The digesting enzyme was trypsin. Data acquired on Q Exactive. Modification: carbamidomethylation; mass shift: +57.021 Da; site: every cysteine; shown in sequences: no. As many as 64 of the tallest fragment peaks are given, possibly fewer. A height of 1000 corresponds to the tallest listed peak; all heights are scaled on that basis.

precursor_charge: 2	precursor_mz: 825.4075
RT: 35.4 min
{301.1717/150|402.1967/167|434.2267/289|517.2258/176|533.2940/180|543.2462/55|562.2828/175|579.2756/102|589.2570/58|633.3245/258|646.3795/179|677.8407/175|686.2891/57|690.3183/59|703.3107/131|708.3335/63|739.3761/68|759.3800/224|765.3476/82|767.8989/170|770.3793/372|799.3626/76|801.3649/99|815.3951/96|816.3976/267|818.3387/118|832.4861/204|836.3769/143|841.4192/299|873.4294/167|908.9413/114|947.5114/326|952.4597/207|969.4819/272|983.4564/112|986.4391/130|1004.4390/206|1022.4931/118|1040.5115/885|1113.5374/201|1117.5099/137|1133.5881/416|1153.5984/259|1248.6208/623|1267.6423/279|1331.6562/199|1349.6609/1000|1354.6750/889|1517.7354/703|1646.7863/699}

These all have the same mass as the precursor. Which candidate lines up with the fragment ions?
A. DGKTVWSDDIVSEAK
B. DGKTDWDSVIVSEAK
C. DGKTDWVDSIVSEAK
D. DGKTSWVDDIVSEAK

B fits best. How many b and y ions match? 10 for A, 16 for B, 14 for C and 10 for D.

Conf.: confident
Ion assignments: 402.1967 (b4), 434.2267 (y4), 517.2258 (b5), 533.2940 (y5), 646.3795 (y6), 686.2891 (b6-17), 703.3107 (b6), 708.3335 (b13-17(2+)), 739.3761 (y13(2+)), 759.3800 (y14-17(2+)), 767.8989 (y14(2+)), 816.3976 (prec-18(2+)), 818.3387 (b7), 832.4861 (y8), 947.5114 (y9), 986.4391 (b9-18), 1004.4390 (b9), 1117.5099 (b10), 1133.5881 (y10), 1248.6208 (y11), 1331.6562 (y12-18), 1349.6609 (y12), 1517.7354 (y14-17)
Probably co-isolated: VFFSSSAVEYSNLAQAHATENAK (3+, m/z 824.40): 562.2828 (y5), 633.3245 (y6), 770.3793 (y7), 841.4192 (y8), 969.4819 (y9), 1040.5115 (y10), 1153.5984 (y11), 1267.6423 (y12), 1354.6750 (y13), 1646.7863 (y15)